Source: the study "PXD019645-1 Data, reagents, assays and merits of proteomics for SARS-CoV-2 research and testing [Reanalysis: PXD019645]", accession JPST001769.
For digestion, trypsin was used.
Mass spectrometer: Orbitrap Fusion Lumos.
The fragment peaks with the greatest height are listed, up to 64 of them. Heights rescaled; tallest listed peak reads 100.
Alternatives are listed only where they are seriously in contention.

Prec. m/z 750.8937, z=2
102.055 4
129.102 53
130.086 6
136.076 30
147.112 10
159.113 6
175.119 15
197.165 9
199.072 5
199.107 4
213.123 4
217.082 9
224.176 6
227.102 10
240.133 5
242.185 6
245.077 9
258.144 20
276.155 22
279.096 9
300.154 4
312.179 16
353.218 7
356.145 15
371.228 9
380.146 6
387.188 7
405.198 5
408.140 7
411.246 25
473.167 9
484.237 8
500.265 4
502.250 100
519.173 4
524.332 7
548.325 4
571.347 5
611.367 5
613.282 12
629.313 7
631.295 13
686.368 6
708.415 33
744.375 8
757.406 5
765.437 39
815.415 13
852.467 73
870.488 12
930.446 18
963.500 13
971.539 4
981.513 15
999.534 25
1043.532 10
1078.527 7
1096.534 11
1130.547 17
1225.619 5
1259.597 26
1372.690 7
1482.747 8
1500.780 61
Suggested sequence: KLESLDALEPEEK
Est. probability: 0.99
PTMs: none | Chemical formula: C65H109N15O25 | Theoretical neutral mass: 1499.7719 Da | Matched intensity: 69% | Bond coverage: 12 of 12 | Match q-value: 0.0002 | Precursor neutral mass: 1499.773 Da
Ions assigned: 502.250 is y4; 852.467 is b8-H2O; 1500.780 is prec; 129.102 is y1-H2O; 1259.597 is y11; 999.534 is b9; 276.155 is y2; 258.144 is y2-H2O; 930.446 is y8; 1130.547 is y10; 981.513 is b9-H2O; 356.145 is int. EPE; 631.295 is y5; 815.415 is y7; 613.282 is y5-H2O; 870.488 is b8; 227.102 is int. EP; 147.112 is y1; 1043.532 is y9; 217.082 is int. ES; 371.228 is b3; 744.375 is y6; 484.237 is y4-H2O; 1372.690 is y12; 353.218 is b3-H2O; 387.188 is y3-H2O; 242.185 is b2; 130.086 is y1-NH3; 686.368 is b6; 224.176 is b2-H2O; 757.406 is b7; 571.347 is b5; 199.072 is int. ES-H2O; 1225.619 is b11; 405.198 is y3; 102.055 is imm E; 300.154 is int. LDA; 500.265 is b9²⁺; 971.539 is a9; 199.107 is int. EP-CO